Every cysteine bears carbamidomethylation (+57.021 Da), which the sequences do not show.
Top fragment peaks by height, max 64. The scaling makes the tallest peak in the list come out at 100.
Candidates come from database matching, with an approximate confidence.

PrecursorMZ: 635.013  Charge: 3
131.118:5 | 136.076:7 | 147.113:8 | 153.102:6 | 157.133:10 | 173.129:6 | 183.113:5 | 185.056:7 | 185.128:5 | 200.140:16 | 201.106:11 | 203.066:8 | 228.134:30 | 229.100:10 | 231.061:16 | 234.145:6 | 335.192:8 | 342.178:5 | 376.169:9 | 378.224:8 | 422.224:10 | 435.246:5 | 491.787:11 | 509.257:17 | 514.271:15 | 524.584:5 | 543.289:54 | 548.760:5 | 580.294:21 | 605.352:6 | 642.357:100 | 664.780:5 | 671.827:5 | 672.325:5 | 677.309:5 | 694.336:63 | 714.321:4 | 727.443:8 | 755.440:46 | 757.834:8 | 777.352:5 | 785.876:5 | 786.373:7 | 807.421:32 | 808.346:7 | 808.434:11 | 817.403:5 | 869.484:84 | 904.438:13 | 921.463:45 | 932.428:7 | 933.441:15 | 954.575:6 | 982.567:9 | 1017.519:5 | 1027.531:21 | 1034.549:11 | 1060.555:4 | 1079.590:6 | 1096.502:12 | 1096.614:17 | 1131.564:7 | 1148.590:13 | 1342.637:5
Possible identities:
1) RLSADVLNLNINASSTSK, 0.99
Formula: C79H139N25O29 | Calculated monoisotopic mass: 1902.0171 Da | Backbone bonds with an ion: 13 of 17 | Protein's organism: Cupriavidus necator | Measured neutral mass: 1902.017 Da
Annotated peaks: 147.113 -> y1; 234.145 -> y2; 335.192 -> y3; 422.224 -> y4; 509.257 -> y5; 580.294 -> y6; 694.336 -> y7; 807.421 -> y8; 921.463 -> y9; 1034.549 -> y10; 1148.590 -> y11; 543.289 -> b5; 642.357 -> b6; 755.440 -> b7; 378.224 -> b7²⁺; 869.484 -> b8; 435.246 -> b8²⁺; 982.567 -> b9; 491.787 -> b9²⁺; 1096.614 -> b10; 605.352 -> b11²⁺; 677.309 -> y7-NH3; 904.438 -> y9-NH3; 1017.519 -> y10-NH3; 1131.564 -> y11-NH3; 1079.590 -> b10-NH3; 727.443 -> a7; 954.575 -> a9; 200.140 -> int LN-CO; 228.134 -> int LN; 342.178 -> int NLN

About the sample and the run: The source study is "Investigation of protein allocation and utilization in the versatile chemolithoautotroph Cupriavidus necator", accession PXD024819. The specimen is from Cupriavidus necator H16. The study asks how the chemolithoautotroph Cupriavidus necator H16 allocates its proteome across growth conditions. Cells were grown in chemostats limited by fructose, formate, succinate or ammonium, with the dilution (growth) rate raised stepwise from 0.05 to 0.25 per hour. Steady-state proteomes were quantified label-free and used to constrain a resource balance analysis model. Digest: trypsin. Mass spectrometer: Q Exactive HF. Fragmentation method: HCD.